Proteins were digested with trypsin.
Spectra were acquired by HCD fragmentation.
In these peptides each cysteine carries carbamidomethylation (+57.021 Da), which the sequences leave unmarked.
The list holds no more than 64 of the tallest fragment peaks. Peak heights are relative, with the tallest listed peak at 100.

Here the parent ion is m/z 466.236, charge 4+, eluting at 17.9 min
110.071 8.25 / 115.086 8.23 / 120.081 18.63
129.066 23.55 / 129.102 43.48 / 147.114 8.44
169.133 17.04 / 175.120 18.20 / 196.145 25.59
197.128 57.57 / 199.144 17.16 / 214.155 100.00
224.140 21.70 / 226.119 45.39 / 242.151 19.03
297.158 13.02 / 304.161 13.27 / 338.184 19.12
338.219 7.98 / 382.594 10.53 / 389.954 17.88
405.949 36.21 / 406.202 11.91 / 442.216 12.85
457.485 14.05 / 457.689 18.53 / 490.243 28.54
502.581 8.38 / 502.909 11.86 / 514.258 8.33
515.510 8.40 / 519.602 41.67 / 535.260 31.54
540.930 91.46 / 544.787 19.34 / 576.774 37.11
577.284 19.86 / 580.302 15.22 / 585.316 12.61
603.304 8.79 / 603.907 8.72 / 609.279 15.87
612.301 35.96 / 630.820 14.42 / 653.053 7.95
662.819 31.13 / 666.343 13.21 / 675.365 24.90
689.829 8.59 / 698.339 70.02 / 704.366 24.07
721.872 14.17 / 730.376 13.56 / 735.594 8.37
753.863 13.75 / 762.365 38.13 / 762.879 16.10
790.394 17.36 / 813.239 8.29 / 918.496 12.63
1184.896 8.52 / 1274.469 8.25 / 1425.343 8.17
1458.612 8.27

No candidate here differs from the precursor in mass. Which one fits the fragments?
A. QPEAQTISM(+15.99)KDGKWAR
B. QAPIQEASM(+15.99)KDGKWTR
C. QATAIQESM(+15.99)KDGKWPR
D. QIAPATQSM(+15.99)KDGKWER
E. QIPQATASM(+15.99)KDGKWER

Option: E; peptide: QIPQATASM(+15.99)KDGKWER.

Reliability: 99%
Fragment assignments: a2 214.155 | y14 3+ 540.930 | y12 2+ 698.339 | int PQ 226.119 | y13 2+ 762.365 | y9 2+ 576.774 | y14 4+ 405.949 | y10 2+ 612.301 | y11 2+ 662.819 | y3 490.243 | y5 675.365 | b2-H2O 224.140 | y5 2+ 338.184 | b2 242.151 | y1 175.120 | y6 790.394 | y10-CH4SO 2+ 580.302 | y11-CH4SO 2+ 630.820 | y13-NH3 2+ 753.863 | y2 304.161 | y12-CH4SO 2+ 666.343 | int PQA 297.158 | y11 3+ 442.216 | y7 918.496 | y14 4+ isotope 406.202 | y12-NH3 2+ 689.829